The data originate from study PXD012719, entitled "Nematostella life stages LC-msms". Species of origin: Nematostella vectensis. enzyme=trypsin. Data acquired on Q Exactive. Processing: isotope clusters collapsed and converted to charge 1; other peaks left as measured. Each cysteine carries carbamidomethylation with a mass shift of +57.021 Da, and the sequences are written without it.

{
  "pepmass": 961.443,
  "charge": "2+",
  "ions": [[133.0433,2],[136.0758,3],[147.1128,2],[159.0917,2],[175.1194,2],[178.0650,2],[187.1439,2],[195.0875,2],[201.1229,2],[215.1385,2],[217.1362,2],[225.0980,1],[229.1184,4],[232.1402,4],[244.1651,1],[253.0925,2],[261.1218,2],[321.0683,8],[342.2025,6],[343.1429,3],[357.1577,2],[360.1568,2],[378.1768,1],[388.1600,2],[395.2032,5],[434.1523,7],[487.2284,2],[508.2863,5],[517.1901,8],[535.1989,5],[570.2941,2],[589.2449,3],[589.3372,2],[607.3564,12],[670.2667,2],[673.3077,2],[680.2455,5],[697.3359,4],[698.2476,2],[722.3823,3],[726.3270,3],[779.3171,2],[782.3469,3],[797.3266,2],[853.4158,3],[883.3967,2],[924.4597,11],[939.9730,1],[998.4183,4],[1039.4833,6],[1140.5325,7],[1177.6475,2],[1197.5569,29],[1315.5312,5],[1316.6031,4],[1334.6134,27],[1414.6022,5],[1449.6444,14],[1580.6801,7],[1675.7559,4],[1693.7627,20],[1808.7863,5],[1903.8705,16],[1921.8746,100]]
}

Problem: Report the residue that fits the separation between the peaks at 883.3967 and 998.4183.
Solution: The separation is 115.0216, consistent with aspartate (D) at residue mass 115.0269.

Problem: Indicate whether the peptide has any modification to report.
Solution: No modification to report.

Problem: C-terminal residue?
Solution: It is arginine (R).

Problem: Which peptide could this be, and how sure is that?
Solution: LDLMDHGTDAMDVLYGR
Match probability: 99%
Could also be: nothing close

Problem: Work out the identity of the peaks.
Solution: 175.1194 [y1]; 232.1402 [y2]; 395.2032 [y3]; 508.2863 [y4]; 607.3564 [y5]; 722.3823 [y6]; 853.4158 [y7]; 924.4597 [y8]; 1039.4833 [y9]; 1140.5325 [y10]; 1197.5569 [y11]; 1334.6134 [y12]; 1449.6444 [y13]; 1580.6801 [y14]; 1693.7627 [y15]; 1808.7863 [y16]; 229.1184 [b2]; 342.2025 [b3]; 782.3469 [b7]; 883.3967 [b8]; 998.4183 [b9]; 1315.5312 [b12]; 1414.6022 [b13]; 378.1768 [y3-NH3]; 1316.6031 [y12-H2O]; 1675.7559 [y15-H2O]; 201.1229 [a2]; 1921.8746 [prec]; 195.0875 [int(HG)]; 225.0980 [int(DH-CO)]; 253.0925 [int(DH)]; 360.1568 [int(DLM)]; 136.0758 [imm Y]